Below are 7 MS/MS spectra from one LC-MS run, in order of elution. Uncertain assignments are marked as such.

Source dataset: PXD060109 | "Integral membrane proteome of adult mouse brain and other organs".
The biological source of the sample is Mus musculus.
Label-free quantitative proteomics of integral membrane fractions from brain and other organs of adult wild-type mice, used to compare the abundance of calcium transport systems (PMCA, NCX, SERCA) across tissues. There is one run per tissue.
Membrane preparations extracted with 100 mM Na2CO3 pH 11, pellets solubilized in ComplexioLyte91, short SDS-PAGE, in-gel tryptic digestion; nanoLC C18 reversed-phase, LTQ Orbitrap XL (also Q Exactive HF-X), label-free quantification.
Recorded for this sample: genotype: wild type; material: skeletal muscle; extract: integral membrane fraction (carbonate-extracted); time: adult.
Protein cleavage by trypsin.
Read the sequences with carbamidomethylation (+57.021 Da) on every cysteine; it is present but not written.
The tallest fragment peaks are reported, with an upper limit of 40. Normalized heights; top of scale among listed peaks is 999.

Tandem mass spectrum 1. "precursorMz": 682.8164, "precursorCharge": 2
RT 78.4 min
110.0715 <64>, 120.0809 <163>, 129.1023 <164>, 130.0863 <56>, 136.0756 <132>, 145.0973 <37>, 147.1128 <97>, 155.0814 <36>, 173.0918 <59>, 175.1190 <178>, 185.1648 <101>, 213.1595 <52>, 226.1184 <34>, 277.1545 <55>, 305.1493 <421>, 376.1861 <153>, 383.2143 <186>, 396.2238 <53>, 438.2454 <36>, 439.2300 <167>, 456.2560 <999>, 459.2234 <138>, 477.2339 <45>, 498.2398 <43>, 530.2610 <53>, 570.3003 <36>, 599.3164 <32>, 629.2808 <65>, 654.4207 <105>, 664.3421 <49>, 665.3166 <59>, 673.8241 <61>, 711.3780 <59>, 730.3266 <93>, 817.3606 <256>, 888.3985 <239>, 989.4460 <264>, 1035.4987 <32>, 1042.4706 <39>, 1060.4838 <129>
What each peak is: 110.0715: immonium H; 136.0756: immonium Y; 145.0973: internal-AT-CO; 155.0814: internal-AT-H2O; 173.0918: internal-AT; 175.1190: y1; 277.1545: a2; 305.1493: b2; 376.1861: b3; 383.2143: y3; 459.2234: b4-H2O; 477.2339: b4; 498.2398: y4; 530.2610: b5-H2O; 629.2808: y5; 730.3266: y6; 817.3606: y7; 888.3985: y8; 989.4460: y9; 1042.4706: y10-H2O; 1060.4838: y10
Best hit: (+27.99)-YLATASTMDHAR 85% / another sequence or form 15%

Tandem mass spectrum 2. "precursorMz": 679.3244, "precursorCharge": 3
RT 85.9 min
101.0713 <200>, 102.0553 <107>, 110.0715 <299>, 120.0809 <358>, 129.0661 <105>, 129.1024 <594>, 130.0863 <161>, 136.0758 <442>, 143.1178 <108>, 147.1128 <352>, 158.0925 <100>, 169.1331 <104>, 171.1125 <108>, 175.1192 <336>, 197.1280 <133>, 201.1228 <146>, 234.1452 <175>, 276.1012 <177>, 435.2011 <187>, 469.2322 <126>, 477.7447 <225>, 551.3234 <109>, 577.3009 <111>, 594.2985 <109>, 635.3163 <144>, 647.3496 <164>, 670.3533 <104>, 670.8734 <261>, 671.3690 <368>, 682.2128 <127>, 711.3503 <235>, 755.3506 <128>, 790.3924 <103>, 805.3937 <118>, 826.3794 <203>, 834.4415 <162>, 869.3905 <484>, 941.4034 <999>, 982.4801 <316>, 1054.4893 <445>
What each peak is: 101.0713: a2; 110.0715: immonium H; 120.0809: immonium F; 129.0661: b2; 129.1024: y1-H2O; 130.0863: y1-NH3; 147.1128: y1; 276.1012: b3; 435.2011: b8++; 551.3234: y5; 711.3503: y6; 755.3506: b7; 805.3937: b8-CH4SO; 826.3794: y7; 869.3905: b8; 941.4034: y8; 982.4801: b9; 1054.4893: y9
Best hit: GAM(+15.99)ITHQNIIN(+0.98)DCSGFIK 99%

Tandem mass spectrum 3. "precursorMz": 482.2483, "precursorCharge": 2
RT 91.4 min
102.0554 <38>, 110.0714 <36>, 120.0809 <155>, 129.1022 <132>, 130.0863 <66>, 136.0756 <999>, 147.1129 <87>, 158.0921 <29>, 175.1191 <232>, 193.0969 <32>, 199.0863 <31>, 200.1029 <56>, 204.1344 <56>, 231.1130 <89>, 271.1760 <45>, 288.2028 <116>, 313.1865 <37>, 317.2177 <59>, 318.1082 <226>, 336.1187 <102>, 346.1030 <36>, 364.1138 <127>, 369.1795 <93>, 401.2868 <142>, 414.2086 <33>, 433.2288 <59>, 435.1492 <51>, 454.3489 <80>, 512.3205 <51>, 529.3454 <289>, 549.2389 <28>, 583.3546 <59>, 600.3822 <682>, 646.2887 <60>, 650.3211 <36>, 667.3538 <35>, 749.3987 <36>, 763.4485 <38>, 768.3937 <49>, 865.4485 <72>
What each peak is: 136.0756: immonium Y; 158.0921: y1-NH3; 175.1191: y1; 200.1029: internal-AQ; 271.1760: y2-NH3; 288.2028: y2; 313.1865: internal-AQI; 336.1187: a3; 346.1030: b3-H2O; 364.1138: b3; 401.2868: y3; 435.1492: b4; 512.3205: y4-NH3; 529.3454: y4; 583.3546: y5-NH3; 600.3822: y5; 763.4485: y6
Best hit: (+27.99)-DGYAQILR 90%

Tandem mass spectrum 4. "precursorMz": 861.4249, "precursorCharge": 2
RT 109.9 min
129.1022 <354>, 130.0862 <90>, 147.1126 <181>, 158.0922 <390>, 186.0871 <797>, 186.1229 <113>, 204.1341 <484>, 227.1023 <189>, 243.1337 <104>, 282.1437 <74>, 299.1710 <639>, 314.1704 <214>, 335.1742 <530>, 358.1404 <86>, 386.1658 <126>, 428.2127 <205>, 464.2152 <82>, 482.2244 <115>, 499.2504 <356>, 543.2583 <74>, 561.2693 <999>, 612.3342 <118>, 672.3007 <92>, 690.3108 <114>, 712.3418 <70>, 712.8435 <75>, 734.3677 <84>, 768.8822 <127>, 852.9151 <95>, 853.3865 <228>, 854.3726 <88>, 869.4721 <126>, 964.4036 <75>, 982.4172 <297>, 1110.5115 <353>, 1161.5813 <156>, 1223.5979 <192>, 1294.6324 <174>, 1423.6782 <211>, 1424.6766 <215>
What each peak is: 129.1022: y1-H2O; 130.0862: y1-NH3; 147.1126: y1; 158.0922: a2; 186.0871: b2; 186.1229: y2-H2O; 204.1341: y2; 227.1023: internal-EP; 243.1337: internal-IE; 282.1437: b3-NH3; 299.1710: b3; 314.1704: internal-AIE; 335.1742: y3; 358.1404: internal-PEM; 428.2127: b4; 464.2152: y4; 482.2244: b5-NH3; 499.2504: b5; 543.2583: y5-H2O; 561.2693: y5; 612.3342: b6; 672.3007: y6-H2O; 690.3108: y6; 712.3418: y12++; 712.8435: y12++ 13C; 768.8822: y13++; 852.9151: precursor-NH3++; 869.4721: b8; 964.4036: y8-H2O; 982.4172: y8; 1110.5115: y9; 1161.5813: b10; 1223.5979: y10; 1294.6324: y11; 1423.6782: y12; 1424.6766: y12 13C
Best hit: NAIEALKEYEPEMGK 99%

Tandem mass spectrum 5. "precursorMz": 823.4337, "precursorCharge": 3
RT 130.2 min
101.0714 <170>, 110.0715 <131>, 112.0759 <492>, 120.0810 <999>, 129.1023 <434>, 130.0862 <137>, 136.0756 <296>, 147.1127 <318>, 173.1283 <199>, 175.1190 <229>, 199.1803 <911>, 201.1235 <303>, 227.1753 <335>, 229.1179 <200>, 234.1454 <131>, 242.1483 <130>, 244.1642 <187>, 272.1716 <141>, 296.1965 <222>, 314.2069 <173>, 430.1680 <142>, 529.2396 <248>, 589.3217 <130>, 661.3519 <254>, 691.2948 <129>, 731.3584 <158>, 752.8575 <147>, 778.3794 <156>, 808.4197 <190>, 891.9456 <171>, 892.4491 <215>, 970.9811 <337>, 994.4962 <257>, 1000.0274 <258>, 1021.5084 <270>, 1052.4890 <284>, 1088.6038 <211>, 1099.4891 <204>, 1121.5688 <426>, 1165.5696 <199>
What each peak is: 129.1023: y1-H2O; 130.0862: y1-NH3; 147.1127: y1; 199.1803: a2; 227.1753: b2; 296.1965: b3-H2O; 314.2069: b3; 589.3217: y5; 778.3794: y14-NH3++; 891.9456: y16++; 892.4491: y16++ 13C; 970.9811: y18++; 1021.5084: y19++; 1121.5688: y21++
Best hit: LISLTSALD(-18.01)DNKDGNINIDDLVK 10% / LISLTSALDD(-18.01)NKDGNINIDDLVK 10% / LISLTSALDDNKD(-18.01)GNINIDDLVK 10% / another sequence or form 70%
Localization is not certain.

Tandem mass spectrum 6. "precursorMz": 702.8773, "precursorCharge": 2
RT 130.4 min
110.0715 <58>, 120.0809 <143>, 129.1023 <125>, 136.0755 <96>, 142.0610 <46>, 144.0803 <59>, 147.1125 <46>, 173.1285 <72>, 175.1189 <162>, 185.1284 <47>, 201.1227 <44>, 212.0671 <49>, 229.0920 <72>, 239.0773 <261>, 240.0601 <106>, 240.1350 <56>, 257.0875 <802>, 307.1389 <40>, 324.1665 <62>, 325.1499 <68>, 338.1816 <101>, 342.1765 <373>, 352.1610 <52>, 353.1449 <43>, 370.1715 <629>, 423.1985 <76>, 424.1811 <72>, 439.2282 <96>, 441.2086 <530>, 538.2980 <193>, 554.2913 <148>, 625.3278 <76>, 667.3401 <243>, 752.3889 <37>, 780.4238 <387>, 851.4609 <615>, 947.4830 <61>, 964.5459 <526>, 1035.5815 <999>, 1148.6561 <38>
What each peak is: 136.0755: immonium Y; 173.1285: internal-VT-CO; 175.1189: y1; 185.1284: internal-IA; 201.1227: internal-VT; 229.0920: a2; 239.0773: b2-H2O; 240.0601: b2-NH3; 257.0875: b2; 338.1816: y2; 342.1765: a3; 352.1610: b3-H2O; 353.1449: b3-NH3; 370.1715: b3; 423.1985: b4-H2O; 424.1811: b4-NH3; 439.2282: y3; 441.2086: b4; 538.2980: y4; 554.2913: b5; 625.3278: b6; 667.3401: y5; 780.4238: y6; 851.4609: y7; 964.5459: y8; 1035.5815: y9; 1148.6561: y10
Best hit: (+27.99)-NNIALALEVTYR 60% / another sequence or form 40%

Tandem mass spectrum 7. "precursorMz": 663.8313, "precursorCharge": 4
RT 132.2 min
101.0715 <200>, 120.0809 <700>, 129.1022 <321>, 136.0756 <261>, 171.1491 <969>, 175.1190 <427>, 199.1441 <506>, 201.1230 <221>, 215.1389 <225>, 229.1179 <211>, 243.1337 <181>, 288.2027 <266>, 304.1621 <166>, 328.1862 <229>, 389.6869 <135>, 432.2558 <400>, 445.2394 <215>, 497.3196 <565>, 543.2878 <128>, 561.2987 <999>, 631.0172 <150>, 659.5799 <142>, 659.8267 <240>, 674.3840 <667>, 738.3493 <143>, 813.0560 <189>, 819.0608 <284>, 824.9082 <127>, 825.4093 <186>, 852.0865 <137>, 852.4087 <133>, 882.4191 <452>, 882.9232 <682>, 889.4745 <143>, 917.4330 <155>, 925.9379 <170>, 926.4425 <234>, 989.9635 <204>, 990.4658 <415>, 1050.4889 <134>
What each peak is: 101.0715: immonium Q; 171.1491: a2; 175.1190: y1; 199.1441: b2; 201.1230: internal-SL; 215.1389: internal-EL-CO; 229.1179: internal-VE; 243.1337: internal-EL; 304.1621: y2; 328.1862: b3; 432.2558: y3; 445.2394: y7++; 543.2878: y4-H2O; 561.2987: y4; 659.5799: precursor-NH3++++; 659.8267: precursor-NH3++++ 13C; 674.3840: y5; 889.4745: y7
Best hit: VVELLADIVQNSSLEDSQIEKER with a calcium ion in place of two protons (+37.947 Da) (unlocalised) 40% / another sequence or form 60%